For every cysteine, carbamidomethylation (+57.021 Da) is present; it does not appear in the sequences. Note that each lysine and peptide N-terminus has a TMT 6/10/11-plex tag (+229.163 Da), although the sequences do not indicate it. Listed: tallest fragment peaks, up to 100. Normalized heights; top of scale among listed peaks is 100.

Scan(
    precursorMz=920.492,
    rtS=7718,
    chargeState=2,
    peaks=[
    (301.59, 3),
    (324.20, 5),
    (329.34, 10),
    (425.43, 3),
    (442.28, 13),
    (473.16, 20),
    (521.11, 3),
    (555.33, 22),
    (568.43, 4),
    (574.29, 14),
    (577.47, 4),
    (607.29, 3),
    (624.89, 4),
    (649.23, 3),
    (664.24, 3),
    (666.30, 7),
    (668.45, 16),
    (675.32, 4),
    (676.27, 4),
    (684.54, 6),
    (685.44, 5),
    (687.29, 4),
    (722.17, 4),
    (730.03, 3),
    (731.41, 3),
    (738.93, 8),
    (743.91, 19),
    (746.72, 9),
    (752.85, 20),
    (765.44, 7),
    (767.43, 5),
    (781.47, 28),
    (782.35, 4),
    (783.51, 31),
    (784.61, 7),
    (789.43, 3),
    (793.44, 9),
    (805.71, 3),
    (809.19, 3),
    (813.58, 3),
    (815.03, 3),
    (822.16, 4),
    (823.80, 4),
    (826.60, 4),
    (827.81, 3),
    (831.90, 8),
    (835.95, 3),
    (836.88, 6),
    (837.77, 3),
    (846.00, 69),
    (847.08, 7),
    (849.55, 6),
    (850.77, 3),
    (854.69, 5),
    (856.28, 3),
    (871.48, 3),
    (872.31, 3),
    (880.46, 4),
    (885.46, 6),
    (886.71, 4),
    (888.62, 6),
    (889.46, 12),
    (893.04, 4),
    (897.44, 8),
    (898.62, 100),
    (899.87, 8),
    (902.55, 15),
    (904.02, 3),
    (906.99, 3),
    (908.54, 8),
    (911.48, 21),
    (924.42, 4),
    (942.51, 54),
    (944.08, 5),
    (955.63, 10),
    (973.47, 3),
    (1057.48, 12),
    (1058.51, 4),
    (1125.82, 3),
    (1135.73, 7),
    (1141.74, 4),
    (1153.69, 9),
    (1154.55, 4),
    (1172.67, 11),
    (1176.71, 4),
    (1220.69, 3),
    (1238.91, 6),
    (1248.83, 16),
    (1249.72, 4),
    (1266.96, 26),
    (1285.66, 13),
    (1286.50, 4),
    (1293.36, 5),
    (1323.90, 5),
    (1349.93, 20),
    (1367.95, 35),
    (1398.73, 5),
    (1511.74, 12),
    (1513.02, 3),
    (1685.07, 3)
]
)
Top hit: VLLIDDGPTLTHGEM, firm
Modifications: only the fixed ones; Calculated monoisotopic mass: 1838.9651 Da; Neutral mass: 1838.969 Da; Peptide ends: one end was not made by the enzyme
Explained peaks:
b1+: 329.34
b2+: 442.28
y4+: 473.16
b3+: 555.33
y5+: 574.29
b4+: 668.45
y6+: 687.29
b5-H2O+: 765.44
b13++: 781.47
b5+: 783.51
b5+ isotope: 784.61
b14++: 846.00
b6-H2O+: 880.46
y8+: 885.46
b6+: 898.62
parent-H2O++: 911.48
y9-H2O+: 924.42
y9+: 942.51
b7+: 955.63
y10+: 1057.48
y10+ isotope: 1058.51
b9-H2O+: 1135.73
b9+: 1153.69
y11+: 1172.67
b10-H2O+: 1248.83
b10-H2O+ isotope: 1249.72
b10+: 1266.96
y12+: 1285.66
y12+ isotope: 1286.50
b11-H2O+: 1349.93
b11+: 1367.95
y13+: 1398.73
y14+: 1511.74

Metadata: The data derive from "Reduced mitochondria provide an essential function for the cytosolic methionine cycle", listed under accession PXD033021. Sample from Paratrimastix pyriformis. Sample details: material: cells; tmt channels: differential centrifugation subcellular fractions (LOPIT). Protease used: trypsin. Instrument = Orbitrap Fusion; fragmentation = CID. MS2 resolution: low (0.5 m/z tolerance).